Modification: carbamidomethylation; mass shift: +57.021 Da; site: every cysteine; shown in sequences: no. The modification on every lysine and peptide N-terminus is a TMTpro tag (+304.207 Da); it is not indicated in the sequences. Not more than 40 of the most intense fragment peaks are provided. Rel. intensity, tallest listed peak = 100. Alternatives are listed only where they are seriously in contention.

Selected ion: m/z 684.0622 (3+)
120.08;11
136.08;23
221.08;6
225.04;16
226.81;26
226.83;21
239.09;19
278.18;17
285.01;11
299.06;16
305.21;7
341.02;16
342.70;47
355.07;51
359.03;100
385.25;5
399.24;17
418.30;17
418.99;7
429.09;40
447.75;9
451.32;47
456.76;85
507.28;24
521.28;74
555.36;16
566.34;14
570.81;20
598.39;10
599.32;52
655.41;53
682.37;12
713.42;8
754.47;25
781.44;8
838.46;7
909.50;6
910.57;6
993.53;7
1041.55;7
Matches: {"LHELDEVGVVGFK": "99%"}
Modifications: only the fixed ones
Monoisotopic mass: 2049.1756 Da
Bond coverage: 12 of 12
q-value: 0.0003
Observed mass: 2049.165 Da
Order not fixed by the main ion series: none
Identified fragments:
120.08;11 = imm(F)
136.08;23 = unassigned
221.08;6 = unassigned
225.04;16 = unassigned
226.81;26 = unassigned
226.83;21 = unassigned
239.09;19 = unassigned
278.18;17 = b2^2
285.01;11 = unassigned
299.06;16 = unassigned
305.21;7 = whole tag
341.02;16 = unassigned
342.70;47 = b3^2
355.07;51 = unassigned
359.03;100 = unassigned
385.25;5 = unassigned
399.24;17 = b4^2
418.30;17 = b1
418.99;7 = unassigned
429.09;40 = unassigned
447.75;9 = b5-18^2
451.32;47 = y1
456.76;85 = b5^2
507.28;24 = unassigned
521.28;74 = b6^2
555.36;16 = b2
566.34;14 = unassigned
570.81;20 = b7^2
598.39;10 = y2
599.32;52 = b8^2
655.41;53 = y3
682.37;12 = unassigned
713.42;8 = unassigned
754.47;25 = y4
781.44;8 = unassigned
838.46;7 = unassigned
909.50;6 = unassigned
910.57;6 = y6
993.53;7 = unassigned
1041.55;7 = b6

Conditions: Proteolysis: trypsin. These spectra were measured on Orbitrap Fusion Lumos.